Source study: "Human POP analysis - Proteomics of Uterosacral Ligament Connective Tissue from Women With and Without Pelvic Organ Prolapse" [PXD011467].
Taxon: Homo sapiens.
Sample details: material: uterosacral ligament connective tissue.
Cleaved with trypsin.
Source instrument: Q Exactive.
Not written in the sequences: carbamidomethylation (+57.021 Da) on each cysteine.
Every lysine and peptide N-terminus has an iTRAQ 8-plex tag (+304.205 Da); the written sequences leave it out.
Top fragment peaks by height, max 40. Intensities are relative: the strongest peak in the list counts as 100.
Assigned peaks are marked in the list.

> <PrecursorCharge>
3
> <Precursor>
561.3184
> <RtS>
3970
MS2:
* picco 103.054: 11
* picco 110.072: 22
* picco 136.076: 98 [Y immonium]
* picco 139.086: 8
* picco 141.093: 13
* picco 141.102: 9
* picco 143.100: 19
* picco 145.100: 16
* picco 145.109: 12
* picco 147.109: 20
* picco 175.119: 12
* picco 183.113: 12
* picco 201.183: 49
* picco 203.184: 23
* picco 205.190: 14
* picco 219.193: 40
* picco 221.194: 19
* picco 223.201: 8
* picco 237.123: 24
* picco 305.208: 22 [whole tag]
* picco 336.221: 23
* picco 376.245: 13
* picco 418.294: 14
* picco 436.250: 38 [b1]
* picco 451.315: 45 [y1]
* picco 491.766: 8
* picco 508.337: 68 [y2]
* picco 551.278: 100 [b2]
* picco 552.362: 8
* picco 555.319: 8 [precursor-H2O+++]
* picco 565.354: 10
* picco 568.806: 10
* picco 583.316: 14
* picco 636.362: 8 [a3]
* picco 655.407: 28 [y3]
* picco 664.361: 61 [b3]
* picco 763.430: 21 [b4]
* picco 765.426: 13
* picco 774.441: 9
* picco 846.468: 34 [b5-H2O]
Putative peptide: MDLVTYFGK
Certainty: 99%
Modifications: only the fixed ones; Elemental formula: C64[13C]14H124N16[15N]2O20S; Theoretical neutral mass: 1680.9370 Da; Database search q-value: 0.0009; Protein: 2',3'-cyclic-nucleotide 3'-phosphodiesterase (CNP, P09543); Residues: 236-244; Protein's organism: Homo sapiens; Residues whose order the peaks leave open: T5-Y6